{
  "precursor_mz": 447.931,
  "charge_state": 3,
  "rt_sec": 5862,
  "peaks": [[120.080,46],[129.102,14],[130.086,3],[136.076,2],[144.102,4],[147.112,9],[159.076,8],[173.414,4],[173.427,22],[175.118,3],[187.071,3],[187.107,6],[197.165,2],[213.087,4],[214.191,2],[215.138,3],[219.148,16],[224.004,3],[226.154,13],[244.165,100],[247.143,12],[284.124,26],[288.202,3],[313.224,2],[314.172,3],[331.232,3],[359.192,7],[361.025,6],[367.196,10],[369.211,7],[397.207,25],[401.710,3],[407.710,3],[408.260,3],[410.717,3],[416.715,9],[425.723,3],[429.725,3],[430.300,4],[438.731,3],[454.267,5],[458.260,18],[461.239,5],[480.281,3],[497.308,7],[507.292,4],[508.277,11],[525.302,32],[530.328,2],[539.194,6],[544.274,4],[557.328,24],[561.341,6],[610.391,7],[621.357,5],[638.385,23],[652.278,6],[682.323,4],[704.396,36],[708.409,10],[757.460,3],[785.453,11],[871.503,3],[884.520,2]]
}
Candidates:
- KLPDAIFVVDPK (prob. 0.99)
Mods: none
Matched intensity: 76%
Bond coverage: 8 of 11
Species: Enterocloster hominis
Precursor neutral mass: 1340.771 Da
Residues the ladder does not order: K1-D4
Peak labels:
147.112  y1
244.165  y2
359.192  y3
458.260  y4
557.328  y5
704.396  y6
454.267  b4
525.302  b5
638.385  b6
785.453  b7
884.520  b8
129.102  y1-H2O
130.086  y1-NH3
226.154  y2-H2O
507.292  b5-H2O
508.277  b5-NH3
621.357  b6-NH3
214.191  a2
497.308  a5
610.391  a6
757.460  a7
159.076  internal-DA-CO
187.071  internal-DA
213.087  internal-PD
219.148  internal-FV-CO
247.143  internal-FV
284.124  internal-PDA
314.172  internal-VVD
397.207  internal-LPDA
461.239  internal-FVVD
544.274  internal-PDAIF
120.080  Imm-F

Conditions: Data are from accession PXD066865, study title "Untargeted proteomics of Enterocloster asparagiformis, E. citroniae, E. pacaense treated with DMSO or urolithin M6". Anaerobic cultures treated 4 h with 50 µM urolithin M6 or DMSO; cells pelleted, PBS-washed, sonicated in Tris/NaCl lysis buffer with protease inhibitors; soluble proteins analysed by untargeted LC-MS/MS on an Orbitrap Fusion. Experimental condition: material: cell lysate; treatment: vehicle (DMSO); time: 4 h. Digestion was done with trypsin. Instrument for these spectra: Orbitrap Fusion.